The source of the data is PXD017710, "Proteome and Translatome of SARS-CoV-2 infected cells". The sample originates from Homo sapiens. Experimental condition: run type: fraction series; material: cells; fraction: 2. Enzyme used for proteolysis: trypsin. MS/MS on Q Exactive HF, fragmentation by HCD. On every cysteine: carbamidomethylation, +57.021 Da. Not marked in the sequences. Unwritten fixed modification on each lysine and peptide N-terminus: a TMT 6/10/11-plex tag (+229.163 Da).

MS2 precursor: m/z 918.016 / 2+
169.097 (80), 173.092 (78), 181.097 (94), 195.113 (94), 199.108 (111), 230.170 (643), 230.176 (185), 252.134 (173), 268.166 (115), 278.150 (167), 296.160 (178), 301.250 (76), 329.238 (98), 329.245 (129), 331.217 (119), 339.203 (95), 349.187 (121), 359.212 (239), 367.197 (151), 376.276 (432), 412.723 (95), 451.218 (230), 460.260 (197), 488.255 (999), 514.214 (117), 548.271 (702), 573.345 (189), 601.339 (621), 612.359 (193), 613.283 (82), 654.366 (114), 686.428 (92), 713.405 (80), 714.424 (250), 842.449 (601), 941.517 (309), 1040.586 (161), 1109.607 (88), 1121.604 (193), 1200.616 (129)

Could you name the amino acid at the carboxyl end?
K = lysine.

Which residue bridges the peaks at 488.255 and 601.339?
The residue matching the gap of 113.084 is leucine or isoleucine (L/I), residue mass 113.084.

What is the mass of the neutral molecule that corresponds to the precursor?
Subtract 1.00728 from the m/z and multiply the result by 2: 1834.017 Da.

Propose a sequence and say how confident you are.
EEIIPVAAEYDK - firm

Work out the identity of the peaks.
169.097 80 ?
173.092 78 ?
181.097 94 ?
195.113 94 ?
199.108 111 ?
230.170 643 cleaved tag
230.176 185 ?
252.134 173 ?
268.166 115 int PVA
278.150 167 ?
296.160 178 ?
301.250 76 ?
329.238 98 ?
329.245 129 ?
331.217 119 a1
339.203 95 int PVAA
349.187 121 ?
359.212 239 b1
367.197 151 ?
376.276 432 y1
412.723 95 ?
451.218 230 ?
460.260 197 a2
488.255 999 b2
514.214 117 ?
548.271 702 ?
573.345 189 a3
601.339 621 b3
612.359 193 ?
613.283 82 ?
654.366 114 y3
686.428 92 a4
713.405 80 ?
714.424 250 b4
842.449 601 ?
941.517 309 ?
1040.586 161 ?
1109.607 88 ?
1121.604 193 y8
1200.616 129 ?

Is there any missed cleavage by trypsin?
Missed sites: 0.